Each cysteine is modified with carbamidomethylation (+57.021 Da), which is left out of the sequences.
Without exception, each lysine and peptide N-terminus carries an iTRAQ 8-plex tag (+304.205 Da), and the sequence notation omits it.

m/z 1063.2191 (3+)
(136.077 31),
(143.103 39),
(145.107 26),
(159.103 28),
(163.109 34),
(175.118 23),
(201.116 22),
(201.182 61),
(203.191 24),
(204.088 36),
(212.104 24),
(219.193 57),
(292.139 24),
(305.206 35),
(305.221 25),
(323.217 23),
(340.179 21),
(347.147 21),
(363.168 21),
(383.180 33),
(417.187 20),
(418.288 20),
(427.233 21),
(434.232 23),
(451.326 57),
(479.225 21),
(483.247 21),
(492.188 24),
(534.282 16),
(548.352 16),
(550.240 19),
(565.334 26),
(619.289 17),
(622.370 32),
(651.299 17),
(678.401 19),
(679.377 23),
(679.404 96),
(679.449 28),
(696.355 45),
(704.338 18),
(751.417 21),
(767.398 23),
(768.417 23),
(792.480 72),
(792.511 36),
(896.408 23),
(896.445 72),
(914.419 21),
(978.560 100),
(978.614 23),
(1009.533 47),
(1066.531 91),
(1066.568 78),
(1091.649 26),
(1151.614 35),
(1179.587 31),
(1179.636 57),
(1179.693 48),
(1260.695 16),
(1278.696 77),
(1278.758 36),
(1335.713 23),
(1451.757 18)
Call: PYMAELGLVGDGPNSYQIWLGGNK (near certain)
PTMs: only the fixed ones | Molecular formula: C131[13C]14H223N35[15N]2O41S | Monoisotopic mass: 3186.6633 Da | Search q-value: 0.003 | Source protein: Sulfite reductase [ferredoxin], chloroplastic (Ahy_B03g067018, A0A445A5G2) | Position in protein: 551-574 | Taxon: Arachis hypogaea | Observed mass: 3186.635 Da | Residues the ladder does not order: P1-Y2, D11-Q17, G22-N23
Marked peaks:
136.077  Y immonium
212.104  int. PN
305.206  intact tag
451.326  y1
548.352  y2-NH3
565.334  b2
622.370  y3
679.404  y4
696.355  b3
767.398  b4
792.480  y5
896.445  b5
978.560  y6
1009.533  b6
1066.568  b7
1091.649  y7
1179.636  b8
1260.695  b9-H2O
1278.696  b9
1335.713  b10
1451.757  y10-H2O

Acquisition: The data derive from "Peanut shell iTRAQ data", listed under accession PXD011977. Species of origin: Arachis hypogaea. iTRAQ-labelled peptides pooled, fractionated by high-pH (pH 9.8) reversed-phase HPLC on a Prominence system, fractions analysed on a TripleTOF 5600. Sample conditions: run type: fraction series; material: shell; extract: high-pH reversed-phase peptide fraction; itraq channels: mixed treatment conditions. Cleavage enzyme: trypsin. Acquisition was done on TripleTOF 5600.